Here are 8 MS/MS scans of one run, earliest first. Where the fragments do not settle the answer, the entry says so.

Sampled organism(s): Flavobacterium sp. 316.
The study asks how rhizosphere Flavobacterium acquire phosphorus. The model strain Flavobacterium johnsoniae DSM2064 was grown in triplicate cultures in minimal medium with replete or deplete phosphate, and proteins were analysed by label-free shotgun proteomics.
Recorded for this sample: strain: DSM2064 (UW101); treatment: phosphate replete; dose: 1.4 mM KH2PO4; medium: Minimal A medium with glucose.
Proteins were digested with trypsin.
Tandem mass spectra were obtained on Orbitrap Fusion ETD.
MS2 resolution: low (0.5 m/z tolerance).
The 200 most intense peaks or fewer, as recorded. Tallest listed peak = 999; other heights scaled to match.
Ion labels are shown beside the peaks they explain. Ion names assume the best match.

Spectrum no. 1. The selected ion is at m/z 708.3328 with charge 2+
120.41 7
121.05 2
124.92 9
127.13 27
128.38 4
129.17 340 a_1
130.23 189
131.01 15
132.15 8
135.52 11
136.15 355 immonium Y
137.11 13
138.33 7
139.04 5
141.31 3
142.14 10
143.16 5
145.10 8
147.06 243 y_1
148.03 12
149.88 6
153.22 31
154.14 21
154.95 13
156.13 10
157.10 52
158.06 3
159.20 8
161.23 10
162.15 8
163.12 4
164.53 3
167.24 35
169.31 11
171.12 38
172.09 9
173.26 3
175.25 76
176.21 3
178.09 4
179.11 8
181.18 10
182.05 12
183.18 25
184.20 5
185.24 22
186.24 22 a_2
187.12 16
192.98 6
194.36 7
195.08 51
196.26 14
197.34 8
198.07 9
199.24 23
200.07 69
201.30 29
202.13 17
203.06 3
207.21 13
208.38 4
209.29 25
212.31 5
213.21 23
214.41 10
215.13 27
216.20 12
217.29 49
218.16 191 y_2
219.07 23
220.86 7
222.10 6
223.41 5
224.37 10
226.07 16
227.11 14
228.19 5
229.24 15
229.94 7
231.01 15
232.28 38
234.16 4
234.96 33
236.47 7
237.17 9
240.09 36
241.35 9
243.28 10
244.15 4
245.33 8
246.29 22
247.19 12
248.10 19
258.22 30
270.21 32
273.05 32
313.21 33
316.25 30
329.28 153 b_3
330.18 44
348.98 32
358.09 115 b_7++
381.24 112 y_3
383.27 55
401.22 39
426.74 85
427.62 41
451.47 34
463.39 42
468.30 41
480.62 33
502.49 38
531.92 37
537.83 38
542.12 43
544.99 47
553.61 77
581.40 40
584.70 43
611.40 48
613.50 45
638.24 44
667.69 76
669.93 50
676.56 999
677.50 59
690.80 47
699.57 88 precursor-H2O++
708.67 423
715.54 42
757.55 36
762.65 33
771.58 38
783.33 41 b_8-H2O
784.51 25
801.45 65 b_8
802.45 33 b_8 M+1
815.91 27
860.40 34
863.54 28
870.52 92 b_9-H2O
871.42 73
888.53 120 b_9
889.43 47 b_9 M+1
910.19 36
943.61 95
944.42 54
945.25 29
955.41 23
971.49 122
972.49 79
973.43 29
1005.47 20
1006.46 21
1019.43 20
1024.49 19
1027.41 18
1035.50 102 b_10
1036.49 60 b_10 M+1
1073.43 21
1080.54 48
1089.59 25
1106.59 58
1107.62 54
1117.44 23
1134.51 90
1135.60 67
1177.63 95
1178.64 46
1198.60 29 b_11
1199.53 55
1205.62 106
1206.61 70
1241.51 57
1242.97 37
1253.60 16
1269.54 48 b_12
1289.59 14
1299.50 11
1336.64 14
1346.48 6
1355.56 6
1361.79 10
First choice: RGDIGNTSSM(+15.99)YAK (confidence 0.99)
Molecular formula: C57H94N18O22S | Theoretical neutral mass: 1414.6511 Da | Cleavages seen: 7 of 12 | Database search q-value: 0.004 | Observed mass: 1414.651 Da

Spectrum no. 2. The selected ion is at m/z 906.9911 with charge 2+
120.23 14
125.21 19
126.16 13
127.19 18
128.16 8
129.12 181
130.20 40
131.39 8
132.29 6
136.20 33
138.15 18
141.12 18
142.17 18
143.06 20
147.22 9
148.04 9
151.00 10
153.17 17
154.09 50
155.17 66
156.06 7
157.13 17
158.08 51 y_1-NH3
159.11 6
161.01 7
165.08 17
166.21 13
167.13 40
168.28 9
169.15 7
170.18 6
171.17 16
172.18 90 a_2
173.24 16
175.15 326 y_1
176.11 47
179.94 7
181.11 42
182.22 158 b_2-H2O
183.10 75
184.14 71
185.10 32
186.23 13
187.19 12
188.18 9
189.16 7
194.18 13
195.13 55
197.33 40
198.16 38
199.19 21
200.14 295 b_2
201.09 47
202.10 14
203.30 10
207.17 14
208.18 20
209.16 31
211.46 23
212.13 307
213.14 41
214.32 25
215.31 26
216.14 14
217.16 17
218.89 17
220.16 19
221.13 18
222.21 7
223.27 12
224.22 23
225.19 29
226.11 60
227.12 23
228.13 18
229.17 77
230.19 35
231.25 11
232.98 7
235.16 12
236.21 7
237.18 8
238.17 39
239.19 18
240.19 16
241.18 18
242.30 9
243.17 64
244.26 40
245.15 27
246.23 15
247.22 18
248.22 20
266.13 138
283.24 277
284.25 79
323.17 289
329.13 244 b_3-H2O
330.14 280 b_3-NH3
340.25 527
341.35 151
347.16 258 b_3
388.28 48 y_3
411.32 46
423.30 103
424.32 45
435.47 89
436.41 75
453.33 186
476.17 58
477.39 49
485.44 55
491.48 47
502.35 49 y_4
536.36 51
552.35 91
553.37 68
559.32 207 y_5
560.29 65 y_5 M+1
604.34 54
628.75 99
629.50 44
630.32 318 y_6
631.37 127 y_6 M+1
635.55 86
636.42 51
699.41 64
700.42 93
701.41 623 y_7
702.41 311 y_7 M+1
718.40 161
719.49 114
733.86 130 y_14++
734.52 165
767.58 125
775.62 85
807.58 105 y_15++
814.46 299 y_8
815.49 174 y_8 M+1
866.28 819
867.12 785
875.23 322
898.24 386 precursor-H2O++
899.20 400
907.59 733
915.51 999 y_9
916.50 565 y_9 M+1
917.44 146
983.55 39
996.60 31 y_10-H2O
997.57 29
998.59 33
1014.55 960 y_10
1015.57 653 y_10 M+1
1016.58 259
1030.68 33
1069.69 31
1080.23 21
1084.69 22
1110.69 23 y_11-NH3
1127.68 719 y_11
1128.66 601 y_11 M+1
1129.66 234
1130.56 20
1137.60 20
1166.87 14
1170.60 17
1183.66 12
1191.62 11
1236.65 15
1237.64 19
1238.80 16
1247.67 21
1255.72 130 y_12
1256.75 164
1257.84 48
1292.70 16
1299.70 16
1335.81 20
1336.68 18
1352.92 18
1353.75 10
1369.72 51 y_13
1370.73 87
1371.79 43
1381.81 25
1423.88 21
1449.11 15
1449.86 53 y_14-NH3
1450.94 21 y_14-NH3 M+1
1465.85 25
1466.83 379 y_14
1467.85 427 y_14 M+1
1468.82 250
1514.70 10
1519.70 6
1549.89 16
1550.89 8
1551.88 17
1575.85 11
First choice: QAM(+15.99)PNKLVTIAAGNNVR (confidence 0.99)
Molecular formula: C76H133N25O24S | Theoretical neutral mass: 1811.9676 Da | Cleavages seen: 14 of 16 | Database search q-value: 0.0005 | Observed mass: 1811.968 Da

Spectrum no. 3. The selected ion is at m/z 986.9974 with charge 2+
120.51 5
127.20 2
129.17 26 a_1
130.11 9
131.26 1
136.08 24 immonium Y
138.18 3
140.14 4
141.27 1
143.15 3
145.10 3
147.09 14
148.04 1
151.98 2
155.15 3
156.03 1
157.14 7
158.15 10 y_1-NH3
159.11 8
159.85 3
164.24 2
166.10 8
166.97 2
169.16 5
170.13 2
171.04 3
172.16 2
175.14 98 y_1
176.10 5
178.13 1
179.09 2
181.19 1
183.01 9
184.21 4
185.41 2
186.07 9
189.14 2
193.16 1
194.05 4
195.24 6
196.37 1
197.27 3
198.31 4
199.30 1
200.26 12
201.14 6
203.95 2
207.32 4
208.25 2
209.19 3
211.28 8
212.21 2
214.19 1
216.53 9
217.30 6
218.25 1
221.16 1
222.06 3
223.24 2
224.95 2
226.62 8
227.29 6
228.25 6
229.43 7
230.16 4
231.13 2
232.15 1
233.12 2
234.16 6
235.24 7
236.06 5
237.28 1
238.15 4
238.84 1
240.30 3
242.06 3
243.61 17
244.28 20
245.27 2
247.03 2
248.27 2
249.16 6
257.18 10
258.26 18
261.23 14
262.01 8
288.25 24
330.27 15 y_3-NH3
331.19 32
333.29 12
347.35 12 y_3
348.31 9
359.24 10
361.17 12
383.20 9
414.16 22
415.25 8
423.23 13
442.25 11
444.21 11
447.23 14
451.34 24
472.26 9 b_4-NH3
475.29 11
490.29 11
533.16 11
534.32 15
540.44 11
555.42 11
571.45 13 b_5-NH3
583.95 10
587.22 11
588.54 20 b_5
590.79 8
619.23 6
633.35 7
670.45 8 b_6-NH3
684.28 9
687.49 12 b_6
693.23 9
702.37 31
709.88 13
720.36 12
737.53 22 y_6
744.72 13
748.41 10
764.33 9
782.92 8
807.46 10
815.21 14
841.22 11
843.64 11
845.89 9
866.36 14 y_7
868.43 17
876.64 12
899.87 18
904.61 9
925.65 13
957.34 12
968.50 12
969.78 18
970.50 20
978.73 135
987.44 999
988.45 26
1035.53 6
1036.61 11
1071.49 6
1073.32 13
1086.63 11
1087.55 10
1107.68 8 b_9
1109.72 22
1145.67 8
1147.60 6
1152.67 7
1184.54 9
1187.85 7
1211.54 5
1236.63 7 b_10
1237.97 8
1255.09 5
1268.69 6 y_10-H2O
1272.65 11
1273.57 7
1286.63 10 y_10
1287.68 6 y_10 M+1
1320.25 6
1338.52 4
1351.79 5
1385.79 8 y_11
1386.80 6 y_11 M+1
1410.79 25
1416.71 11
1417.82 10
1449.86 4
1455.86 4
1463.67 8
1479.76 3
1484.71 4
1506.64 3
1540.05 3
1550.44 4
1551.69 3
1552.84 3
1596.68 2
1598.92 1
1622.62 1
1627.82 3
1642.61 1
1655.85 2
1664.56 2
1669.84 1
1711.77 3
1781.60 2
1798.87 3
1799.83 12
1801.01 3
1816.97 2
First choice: RFNAVVYKEENLYGDR (confidence 0.99)
Molecular formula: C88H133N25O27 | Theoretical neutral mass: 1971.9803 Da | Cleavages seen: 6 of 15 | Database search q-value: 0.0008 | Observed mass: 1971.980 Da

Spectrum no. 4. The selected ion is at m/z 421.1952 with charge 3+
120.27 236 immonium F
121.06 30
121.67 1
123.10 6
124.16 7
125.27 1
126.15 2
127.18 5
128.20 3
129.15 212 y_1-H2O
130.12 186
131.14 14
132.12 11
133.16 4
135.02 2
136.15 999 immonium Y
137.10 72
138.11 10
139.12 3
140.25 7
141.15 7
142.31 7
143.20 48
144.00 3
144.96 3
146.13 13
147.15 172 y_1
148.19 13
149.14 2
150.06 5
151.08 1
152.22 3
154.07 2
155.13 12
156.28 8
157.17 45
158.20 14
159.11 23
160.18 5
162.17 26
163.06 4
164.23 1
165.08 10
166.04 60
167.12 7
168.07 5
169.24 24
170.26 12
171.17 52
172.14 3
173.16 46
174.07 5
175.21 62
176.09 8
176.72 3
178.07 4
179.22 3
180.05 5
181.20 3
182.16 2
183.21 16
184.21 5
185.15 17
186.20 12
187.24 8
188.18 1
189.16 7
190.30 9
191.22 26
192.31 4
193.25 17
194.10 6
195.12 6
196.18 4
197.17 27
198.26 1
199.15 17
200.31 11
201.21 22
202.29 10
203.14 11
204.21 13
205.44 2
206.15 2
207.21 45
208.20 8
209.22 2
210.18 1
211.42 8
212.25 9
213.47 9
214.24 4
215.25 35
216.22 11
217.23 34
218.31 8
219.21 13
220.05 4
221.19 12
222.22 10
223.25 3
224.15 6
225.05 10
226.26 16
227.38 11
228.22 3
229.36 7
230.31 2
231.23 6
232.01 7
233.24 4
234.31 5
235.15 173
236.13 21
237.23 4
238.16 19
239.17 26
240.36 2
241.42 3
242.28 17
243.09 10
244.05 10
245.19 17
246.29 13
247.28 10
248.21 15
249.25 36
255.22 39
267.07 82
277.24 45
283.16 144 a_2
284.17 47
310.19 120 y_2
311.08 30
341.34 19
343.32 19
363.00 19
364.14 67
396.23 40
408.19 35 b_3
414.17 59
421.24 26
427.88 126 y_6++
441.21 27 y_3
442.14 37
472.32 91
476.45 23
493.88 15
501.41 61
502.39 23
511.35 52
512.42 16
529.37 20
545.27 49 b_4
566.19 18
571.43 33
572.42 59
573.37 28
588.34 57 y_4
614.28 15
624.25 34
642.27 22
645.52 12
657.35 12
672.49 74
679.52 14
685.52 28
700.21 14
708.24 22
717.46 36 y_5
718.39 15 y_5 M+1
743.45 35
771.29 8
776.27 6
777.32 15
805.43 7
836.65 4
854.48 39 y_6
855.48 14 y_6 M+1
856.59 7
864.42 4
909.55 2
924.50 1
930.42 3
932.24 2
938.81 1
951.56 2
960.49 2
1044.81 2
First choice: YFPHEFMYK (confidence 0.99)
Molecular formula: C63H80N12O14S | Theoretical neutral mass: 1260.5638 Da | Cleavages seen: 6 of 8 | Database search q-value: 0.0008 | Observed mass: 1260.564 Da

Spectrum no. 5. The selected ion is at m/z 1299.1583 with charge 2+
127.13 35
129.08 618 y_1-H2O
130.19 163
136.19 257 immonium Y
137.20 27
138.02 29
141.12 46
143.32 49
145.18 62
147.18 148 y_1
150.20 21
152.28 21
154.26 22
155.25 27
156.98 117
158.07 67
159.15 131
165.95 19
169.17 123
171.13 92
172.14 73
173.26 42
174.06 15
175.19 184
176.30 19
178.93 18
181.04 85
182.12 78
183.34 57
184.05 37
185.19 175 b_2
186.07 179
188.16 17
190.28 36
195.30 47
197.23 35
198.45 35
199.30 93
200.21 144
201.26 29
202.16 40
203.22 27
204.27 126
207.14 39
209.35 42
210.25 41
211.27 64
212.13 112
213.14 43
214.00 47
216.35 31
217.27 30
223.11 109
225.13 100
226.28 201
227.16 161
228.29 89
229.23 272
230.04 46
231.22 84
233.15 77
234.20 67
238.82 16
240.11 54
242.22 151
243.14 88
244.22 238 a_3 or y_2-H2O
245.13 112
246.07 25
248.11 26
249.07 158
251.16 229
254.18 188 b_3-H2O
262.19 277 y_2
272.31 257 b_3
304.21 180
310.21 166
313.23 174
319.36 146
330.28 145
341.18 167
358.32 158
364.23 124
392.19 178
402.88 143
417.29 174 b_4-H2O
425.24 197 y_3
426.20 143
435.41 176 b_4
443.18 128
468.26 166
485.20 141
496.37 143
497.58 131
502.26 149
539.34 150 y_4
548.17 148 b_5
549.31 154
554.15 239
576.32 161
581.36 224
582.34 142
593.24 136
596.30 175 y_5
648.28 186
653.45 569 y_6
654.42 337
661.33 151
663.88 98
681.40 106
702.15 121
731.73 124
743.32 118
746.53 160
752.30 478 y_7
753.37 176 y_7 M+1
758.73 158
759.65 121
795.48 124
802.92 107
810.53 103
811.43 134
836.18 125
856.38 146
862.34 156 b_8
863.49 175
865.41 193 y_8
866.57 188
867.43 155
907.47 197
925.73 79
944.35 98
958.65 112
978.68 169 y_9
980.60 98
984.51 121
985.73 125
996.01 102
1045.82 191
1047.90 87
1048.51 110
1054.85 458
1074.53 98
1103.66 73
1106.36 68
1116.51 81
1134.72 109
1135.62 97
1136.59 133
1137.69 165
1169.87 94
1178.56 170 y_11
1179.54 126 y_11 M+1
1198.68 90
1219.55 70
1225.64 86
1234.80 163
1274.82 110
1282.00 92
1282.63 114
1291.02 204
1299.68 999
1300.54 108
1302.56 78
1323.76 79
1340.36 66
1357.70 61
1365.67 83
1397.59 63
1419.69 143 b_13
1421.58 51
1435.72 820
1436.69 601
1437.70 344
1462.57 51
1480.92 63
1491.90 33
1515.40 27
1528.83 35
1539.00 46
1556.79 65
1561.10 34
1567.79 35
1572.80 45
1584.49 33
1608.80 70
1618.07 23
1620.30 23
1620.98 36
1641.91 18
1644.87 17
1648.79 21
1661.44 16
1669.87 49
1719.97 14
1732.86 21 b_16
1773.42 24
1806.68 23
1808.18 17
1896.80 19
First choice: LASYIDQAKKDADAEIIVGGNYDK (confidence 0.99)
Molecular formula: C114H181N29O40 | Theoretical neutral mass: 2596.3021 Da | Cleavages seen: 15 of 23 | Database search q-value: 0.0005 | Observed mass: 2596.302 Da

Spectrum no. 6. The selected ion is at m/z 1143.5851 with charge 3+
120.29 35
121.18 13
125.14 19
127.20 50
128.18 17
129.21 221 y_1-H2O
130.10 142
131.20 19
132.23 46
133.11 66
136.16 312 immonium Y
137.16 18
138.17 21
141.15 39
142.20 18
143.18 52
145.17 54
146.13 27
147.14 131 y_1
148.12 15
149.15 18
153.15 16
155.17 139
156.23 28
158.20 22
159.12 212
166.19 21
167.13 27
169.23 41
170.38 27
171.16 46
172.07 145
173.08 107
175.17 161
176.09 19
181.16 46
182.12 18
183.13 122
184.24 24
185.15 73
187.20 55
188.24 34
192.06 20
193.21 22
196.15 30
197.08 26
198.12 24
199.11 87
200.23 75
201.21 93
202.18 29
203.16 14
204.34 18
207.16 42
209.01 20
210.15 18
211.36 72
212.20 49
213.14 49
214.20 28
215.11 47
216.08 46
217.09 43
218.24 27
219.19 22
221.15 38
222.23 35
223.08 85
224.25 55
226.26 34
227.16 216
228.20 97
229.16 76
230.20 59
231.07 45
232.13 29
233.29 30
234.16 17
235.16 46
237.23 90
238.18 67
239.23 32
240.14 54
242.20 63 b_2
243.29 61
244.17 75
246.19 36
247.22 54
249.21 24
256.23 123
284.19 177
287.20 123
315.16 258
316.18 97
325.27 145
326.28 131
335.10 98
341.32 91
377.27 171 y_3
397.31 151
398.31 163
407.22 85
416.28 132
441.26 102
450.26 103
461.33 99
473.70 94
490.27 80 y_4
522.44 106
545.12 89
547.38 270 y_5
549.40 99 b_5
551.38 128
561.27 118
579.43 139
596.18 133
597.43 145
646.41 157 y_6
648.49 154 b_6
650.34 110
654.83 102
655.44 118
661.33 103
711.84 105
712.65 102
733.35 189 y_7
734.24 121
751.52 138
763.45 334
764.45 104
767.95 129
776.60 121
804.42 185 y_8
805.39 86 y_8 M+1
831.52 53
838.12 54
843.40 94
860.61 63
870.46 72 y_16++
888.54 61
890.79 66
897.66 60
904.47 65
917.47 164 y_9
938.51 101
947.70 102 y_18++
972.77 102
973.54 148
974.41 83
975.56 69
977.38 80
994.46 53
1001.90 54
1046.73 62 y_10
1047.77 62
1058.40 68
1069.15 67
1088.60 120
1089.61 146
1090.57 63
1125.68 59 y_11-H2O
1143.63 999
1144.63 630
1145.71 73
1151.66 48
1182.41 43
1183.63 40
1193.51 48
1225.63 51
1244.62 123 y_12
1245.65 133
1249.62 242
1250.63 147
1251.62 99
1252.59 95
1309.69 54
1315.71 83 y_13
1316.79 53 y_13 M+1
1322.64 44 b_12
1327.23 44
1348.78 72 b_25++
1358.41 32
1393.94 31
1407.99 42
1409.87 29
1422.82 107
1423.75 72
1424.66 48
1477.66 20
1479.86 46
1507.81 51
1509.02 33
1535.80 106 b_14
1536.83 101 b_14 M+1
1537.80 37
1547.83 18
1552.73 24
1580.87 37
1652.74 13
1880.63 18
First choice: IKGLHVEPIDYGNVPGC(+57.02)TYATPEIASVGLTEK (confidence 0.99)
Molecular formula: C153H242N38O49S | Theoretical neutral mass: 3427.7334 Da | Cleavages seen: 17 of 31 | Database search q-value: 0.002 | Observed mass: 3427.733 Da

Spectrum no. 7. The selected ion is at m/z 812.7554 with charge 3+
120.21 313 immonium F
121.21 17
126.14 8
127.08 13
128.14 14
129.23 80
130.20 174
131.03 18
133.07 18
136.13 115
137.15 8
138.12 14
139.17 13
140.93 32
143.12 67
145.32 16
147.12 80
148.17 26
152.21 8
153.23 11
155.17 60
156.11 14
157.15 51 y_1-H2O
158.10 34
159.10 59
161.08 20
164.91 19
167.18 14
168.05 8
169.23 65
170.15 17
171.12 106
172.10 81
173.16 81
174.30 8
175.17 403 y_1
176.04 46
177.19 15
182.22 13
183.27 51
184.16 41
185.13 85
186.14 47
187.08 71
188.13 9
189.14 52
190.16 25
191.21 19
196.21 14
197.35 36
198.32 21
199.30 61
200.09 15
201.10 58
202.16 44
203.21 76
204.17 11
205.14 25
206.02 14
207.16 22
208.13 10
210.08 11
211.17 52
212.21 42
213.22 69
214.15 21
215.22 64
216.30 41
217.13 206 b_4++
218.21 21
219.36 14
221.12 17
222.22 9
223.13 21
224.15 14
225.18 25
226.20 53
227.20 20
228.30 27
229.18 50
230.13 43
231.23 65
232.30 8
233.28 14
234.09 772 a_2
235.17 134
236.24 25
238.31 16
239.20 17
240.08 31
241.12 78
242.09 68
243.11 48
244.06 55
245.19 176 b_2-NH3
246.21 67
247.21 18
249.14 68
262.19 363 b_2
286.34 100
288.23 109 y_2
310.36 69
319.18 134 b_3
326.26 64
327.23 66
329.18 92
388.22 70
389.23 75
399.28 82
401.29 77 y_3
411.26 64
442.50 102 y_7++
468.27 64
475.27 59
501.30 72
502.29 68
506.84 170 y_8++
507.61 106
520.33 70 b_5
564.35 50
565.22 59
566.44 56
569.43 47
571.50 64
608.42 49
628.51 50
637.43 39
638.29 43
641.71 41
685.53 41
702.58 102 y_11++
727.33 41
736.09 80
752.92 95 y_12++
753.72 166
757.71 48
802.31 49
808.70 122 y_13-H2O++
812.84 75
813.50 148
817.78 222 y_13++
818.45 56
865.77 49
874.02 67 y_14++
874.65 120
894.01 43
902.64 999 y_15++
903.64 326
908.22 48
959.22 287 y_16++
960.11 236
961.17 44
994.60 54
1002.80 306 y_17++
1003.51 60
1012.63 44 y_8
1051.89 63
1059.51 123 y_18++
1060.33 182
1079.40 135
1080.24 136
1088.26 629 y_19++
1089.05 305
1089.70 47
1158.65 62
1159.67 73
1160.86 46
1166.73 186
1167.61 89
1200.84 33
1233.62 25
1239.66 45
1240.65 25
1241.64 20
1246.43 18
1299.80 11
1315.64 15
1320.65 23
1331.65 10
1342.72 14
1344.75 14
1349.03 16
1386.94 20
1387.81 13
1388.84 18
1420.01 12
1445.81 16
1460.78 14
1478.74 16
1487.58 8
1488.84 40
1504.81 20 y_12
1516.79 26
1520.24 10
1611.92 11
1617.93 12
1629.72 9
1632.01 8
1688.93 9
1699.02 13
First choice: NFGNSLGLETFEDEIRNVIIR (confidence 0.99)
Molecular formula: C107H170N30O35 | Theoretical neutral mass: 2435.2445 Da | Cleavages seen: 14 of 20 | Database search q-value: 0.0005 | Observed mass: 2435.244 Da

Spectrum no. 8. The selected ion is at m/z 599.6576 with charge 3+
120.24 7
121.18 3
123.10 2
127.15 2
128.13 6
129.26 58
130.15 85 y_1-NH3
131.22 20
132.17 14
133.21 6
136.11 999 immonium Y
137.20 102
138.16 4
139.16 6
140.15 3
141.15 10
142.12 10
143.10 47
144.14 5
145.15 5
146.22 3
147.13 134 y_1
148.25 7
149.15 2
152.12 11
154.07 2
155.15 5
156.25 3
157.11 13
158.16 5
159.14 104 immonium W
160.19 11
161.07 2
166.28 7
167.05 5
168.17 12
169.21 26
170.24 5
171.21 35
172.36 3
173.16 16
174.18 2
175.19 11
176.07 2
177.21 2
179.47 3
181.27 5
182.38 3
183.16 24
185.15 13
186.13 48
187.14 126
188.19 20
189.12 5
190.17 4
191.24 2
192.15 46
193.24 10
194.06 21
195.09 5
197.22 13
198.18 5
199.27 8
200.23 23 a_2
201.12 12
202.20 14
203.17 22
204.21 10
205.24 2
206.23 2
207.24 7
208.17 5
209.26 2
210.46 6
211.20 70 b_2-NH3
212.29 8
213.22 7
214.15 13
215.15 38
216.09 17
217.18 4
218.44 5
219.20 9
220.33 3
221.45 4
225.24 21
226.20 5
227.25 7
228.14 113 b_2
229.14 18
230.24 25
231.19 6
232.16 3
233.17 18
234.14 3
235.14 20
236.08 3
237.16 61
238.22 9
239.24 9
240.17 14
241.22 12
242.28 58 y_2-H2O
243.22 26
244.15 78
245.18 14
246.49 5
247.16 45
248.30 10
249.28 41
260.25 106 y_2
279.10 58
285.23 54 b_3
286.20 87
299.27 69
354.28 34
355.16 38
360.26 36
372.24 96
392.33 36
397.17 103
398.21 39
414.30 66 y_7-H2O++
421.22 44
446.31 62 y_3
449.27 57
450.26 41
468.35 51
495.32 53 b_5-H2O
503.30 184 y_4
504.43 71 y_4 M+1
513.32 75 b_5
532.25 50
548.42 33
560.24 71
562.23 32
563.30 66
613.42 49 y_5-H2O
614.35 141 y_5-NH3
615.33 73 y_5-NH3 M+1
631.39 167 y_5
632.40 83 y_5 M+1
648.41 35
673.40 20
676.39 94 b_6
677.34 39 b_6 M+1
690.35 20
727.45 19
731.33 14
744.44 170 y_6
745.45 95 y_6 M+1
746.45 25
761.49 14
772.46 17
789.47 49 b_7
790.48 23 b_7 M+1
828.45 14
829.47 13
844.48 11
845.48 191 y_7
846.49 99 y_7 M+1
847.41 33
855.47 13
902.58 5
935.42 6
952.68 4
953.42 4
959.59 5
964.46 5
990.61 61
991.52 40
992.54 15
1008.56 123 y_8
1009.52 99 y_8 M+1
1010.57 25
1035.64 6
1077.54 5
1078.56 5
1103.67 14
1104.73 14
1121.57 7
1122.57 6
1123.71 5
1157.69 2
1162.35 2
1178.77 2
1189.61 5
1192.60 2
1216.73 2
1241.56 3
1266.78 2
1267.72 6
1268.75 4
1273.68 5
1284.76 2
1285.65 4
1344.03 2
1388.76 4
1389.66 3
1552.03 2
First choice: VQGLDYIYTLQGWLK (confidence 0.65); or VQGLDYLYTLQGWLK (confidence 0.30)
The I/L forms fit the peaks equally well.
Observed mass: 1795.951 Da